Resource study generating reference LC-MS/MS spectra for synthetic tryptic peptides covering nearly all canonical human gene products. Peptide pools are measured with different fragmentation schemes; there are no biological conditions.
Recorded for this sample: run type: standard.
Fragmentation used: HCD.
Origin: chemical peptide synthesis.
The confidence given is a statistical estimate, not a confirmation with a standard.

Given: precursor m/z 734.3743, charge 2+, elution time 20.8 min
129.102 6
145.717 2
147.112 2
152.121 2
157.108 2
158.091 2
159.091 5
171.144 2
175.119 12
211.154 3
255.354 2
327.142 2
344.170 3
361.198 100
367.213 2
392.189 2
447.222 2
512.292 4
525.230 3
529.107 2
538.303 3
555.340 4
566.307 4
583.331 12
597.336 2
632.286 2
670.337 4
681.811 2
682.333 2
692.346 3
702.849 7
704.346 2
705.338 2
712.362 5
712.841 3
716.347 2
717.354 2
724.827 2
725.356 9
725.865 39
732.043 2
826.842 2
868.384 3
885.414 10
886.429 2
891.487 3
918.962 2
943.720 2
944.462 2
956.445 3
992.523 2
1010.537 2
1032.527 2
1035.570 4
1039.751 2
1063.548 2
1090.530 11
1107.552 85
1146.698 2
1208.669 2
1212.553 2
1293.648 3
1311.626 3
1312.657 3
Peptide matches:
* RVQQAPPNTDWR: firm
Modified residues: none | Elemental formula: C63H98N22O19 | Precursor error: -2.6 ppm | Share of listed intensity explained: 73% | Order not shown by the fragments: P6-N8
Assignments:
129.102 6 unassigned
145.717 2 unassigned
147.112 2 unassigned
152.121 2 unassigned
157.108 2 y1-H2O
158.091 2 y1-NH3
159.091 5 imm. W
171.144 2 unassigned
175.119 12 y1
211.154 3 unassigned
255.354 2 unassigned
327.142 2 unassigned
344.170 3 y2-NH3
361.198 100 y2
367.213 2 b3-NH3
392.189 2 unassigned
447.222 2 unassigned
512.292 4 b4
525.230 3 int. PPNTD
529.107 2 unassigned
538.303 3 unassigned
555.340 4 unassigned
566.307 4 b5-NH3
583.331 12 b5
597.336 2 unassigned
632.286 2 unassigned
670.337 4 unassigned
681.811 2 unassigned
682.333 2 unassigned
692.346 3 unassigned
702.849 7 unassigned
704.346 2 unassigned
705.338 2 unassigned
712.362 5 unassigned
712.841 3 unassigned
716.347 2 unassigned
717.354 2 unassigned
724.827 2 unassigned
725.356 9 unassigned
725.865 39 precursor-NH3²⁺
732.043 2 unassigned
826.842 2 unassigned
868.384 3 y7-NH3
885.414 10 y7
886.429 2 unassigned
891.487 3 b8
918.962 2 unassigned
943.720 2 unassigned
944.462 2 unassigned
956.445 3 y8
992.523 2 b9
1010.537 2 unassigned
1032.527 2 unassigned
1035.570 4 unassigned
1039.751 2 unassigned
1063.548 2 unassigned
1090.530 11 b10-NH3
1107.552 85 b10
1146.698 2 unassigned
1208.669 2 unassigned
1212.553 2 y10
1293.648 3 b11
1311.626 3 y11
1312.657 3 unassigned